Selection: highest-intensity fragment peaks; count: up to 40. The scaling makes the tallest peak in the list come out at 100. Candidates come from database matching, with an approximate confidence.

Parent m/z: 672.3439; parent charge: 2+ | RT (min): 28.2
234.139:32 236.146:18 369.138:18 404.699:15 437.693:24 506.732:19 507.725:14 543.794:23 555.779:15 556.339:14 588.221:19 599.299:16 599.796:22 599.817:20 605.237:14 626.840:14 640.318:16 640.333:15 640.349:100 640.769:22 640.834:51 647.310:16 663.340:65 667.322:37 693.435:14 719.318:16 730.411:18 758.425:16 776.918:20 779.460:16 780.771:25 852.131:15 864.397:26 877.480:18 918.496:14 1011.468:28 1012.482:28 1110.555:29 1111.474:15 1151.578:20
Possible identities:
1. M[Oxidation]YRPGSVGFVSK (prob. 90%)
Modified residues: oxidation on M1
Monoisotopic mass: 1342.6704 Da
Precursor mass error: +2.1 ppm
Share of listed intensity explained: 34%
Cleavages seen: 5 of 11
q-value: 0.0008
From protein: ATP citrate synthase (NEF87_000072, A0ABY6HJT3)
Residues: 167-178
Protein's organism: Candidatus Lokiarchaeum
Residues whose order the peaks leave open: M1-R3, P4-G8
Peak annotations: 555.779 = b_10^2; 599.299 = b_11^2; 599.796 = b_11^2+i; 640.349 = precursor-CH4SO^2; 663.340 = precursor-H2O^2; 864.397 = b_8; 877.480 = y_9; 1011.468 = b_9; 1110.555 = b_10

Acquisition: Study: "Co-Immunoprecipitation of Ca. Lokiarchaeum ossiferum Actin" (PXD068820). The biological material was derived from Candidatus Lokiarchaeum ossiferum. The study asks which proteins interact with the archaeal actin homologue (Lokiactin) in the Asgard archaeon Candidatus Lokiarchaeum ossiferum, as part of work on actin-dependent protrusion dynamics and crawling motility. Formaldehyde-crosslinked enrichment cultures were lysed, and Lokiactin complexes were immunoprecipitated with an anti-Lokiactin antibody, with IgG beads as the negative control, in replicate pull-downs. Sample conditions: material: formaldehyde-crosslinked cell lysate; treatment: IgG beads (control); extract: immunoprecipitation, on-bead digest. Enzyme used for proteolysis: trypsin. Instrument: timsTOF HT.